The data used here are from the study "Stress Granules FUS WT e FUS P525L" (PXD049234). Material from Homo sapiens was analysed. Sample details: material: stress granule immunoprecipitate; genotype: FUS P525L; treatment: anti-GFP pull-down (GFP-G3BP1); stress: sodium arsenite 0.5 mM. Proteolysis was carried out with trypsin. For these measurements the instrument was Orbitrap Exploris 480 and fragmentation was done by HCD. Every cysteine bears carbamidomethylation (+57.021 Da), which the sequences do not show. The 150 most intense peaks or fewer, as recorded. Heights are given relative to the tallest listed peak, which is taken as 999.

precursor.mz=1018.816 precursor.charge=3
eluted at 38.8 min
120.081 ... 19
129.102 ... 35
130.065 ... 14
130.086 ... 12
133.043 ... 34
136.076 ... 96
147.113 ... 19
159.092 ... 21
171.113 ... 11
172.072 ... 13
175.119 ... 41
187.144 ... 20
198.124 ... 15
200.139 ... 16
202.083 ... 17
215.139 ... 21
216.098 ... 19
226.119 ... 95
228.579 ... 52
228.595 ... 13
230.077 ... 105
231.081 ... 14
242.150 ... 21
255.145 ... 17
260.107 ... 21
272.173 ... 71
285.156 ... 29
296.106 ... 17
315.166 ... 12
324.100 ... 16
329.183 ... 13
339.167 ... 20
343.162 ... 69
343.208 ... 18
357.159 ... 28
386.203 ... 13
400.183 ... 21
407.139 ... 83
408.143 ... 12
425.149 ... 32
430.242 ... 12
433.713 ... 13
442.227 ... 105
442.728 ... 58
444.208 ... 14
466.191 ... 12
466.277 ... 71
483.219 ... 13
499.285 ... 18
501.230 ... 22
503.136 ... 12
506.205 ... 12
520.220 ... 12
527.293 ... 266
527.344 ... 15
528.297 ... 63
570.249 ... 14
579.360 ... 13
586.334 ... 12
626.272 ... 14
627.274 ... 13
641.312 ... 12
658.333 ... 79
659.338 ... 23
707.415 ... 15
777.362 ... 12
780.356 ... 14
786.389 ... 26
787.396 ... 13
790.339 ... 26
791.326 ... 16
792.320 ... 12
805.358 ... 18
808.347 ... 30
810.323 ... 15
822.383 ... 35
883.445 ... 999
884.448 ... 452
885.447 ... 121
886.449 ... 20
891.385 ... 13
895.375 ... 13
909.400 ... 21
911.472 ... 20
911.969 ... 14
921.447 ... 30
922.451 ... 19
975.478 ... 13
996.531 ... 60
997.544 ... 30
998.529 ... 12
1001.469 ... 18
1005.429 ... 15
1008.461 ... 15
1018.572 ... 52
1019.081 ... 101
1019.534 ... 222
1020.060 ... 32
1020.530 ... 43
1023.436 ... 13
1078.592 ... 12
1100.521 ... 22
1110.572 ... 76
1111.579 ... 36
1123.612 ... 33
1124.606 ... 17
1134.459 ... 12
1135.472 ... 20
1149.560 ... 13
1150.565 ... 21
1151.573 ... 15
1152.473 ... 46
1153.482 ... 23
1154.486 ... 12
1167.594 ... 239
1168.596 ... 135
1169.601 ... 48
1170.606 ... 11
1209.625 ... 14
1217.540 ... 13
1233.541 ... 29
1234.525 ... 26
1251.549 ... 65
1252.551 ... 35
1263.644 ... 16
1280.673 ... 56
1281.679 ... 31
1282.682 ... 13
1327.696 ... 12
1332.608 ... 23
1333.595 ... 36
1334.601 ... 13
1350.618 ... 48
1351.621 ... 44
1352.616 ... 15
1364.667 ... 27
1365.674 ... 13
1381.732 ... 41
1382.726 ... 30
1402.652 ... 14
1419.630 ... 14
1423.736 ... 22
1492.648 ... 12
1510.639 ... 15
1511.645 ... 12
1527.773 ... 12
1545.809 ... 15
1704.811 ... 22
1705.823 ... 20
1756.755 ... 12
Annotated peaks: y_8 (883.45), y_8 13C (884.45), y_5 (527.29), y_11 (1167.59), y_11 13C (1168.60), y_8 13C2 (885.45), y_8 2+ (442.23), b_2 (230.08), imm(Y) (136.08), int(PQ) (226.12), int(CYT-H2O) (407.14), y_6 (658.33), y_10 (1110.57), y_2 (272.17), b_3 (343.16), b_12 (1251.55), y_5 13C (528.30), y_9 (996.53), y_8 2+ 13C (442.73), y_12 (1280.67), y_11 13C2 (1169.60), b_13 (1350.62), b_11 (1152.47), b_13 13C (1351.62), y_13 (1381.73), y_1 (175.12), b_13-NH3 (1333.60), y_10 13C (1111.58), b_12 13C (1252.55), imm(C(cam)) (133.04), int(CYT) (425.15), y_12 13C (1281.68), b_8 (808.35), y_13 13C (1382.73), b_12-H2O (1233.54), int(LGN) (285.16), int(PQM) (357.16), b_8-H2O (790.34), y_7 (786.39), b_12-NH3 (1234.53), b_13-H2O (1332.61), b_11 13C (1153.48), y_6 13C (659.34), y_15 (1704.81), b_5 (501.23), y_11-NH3 (1150.57), int(VC) (260.11), int(TL) (215.14), b_4 (400.18), y_15 13C (1705.82), y_8 13C3 (886.45), int(TL-CO) (187.14), int(SQ) (216.10), y_3 (343.21), int(CY-CO) (296.11), a_2 (202.08), y_2-NH3 (255.15), int(CY) (324.10), y_12-NH3 (1263.64), b_8-NH3 (791.33), b_10-H2O (1005.43), y_11-NH3 13C (1151.57), int(PQ-CO) (198.12), b_13 13C2 (1352.62), b_14 (1510.64), b_2 13C (231.08), int(SQEV) (444.21), b_6-H2O (570.25), a_8 (780.36), y_7 13C (787.40), b_5-H2O (483.22), y_12 13C2 (1282.68), int(TLGN) (386.20), y_8-NH3 2+ (433.71), b_13-NH3 13C (1334.60), b_9 (895.38), b_10 (1023.44), int(GN) (172.07), b_11 13C2 (1154.49), a_3 (315.17), y_4 (430.24), y_6-NH3 (641.31), b_14-H2O (1492.65), b_16-H2O (1756.76), b_11-H2O (1134.46), int(CYT-H2O) 13C (408.14), y_14-NH3 (1527.77), b_14 13C (1511.65), y_11 13C3 (1170.61), int(IG) (171.11)
Ranking:
- NDIGTSGYSQEVVCYTLGNIPQMPSAPR (near certain, 99%)
Mods: only the fixed ones
Monoisotopic mass: 3053.4223 Da
Cleavages seen: 24 of 27
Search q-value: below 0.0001
Source protein: Fibronectin type III domain-containing protein 3B (FNDC3B, Q53EP0)
Taxon: Homo sapiens
Measured neutral mass: 3053.426 Da